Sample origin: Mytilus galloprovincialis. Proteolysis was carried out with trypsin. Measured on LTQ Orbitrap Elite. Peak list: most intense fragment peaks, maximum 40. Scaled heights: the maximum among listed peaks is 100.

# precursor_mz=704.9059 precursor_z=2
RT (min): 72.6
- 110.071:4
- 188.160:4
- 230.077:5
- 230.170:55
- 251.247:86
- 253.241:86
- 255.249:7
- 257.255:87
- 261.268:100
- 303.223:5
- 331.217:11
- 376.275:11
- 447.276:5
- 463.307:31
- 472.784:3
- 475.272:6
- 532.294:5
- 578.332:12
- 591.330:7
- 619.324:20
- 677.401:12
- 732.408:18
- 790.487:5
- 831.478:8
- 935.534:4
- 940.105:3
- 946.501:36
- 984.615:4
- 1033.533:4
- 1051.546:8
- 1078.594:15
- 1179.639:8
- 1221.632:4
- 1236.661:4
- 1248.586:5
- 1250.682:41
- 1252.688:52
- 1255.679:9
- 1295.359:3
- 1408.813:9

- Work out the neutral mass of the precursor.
  1407.797 Da, obtained as 2 × (m/z − 1.00728).

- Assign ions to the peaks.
  376.275: y1 | 463.307: y2 | 578.332: y3 | 677.401: y4 | 790.487: y5 | 1078.594: y9 | 331.217: b1 | 475.272: b3 | 532.294: b4 | 619.324: b5 | 732.408: b6 | 831.478: b7 | 946.501: b8 | 1033.533: b9 | 303.223: a1 | 447.276: a3 | 591.330: a5 | 230.170: intact tag

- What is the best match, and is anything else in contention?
  (+229.16)-TGSGSIVDSK(+229.16), probability 0.99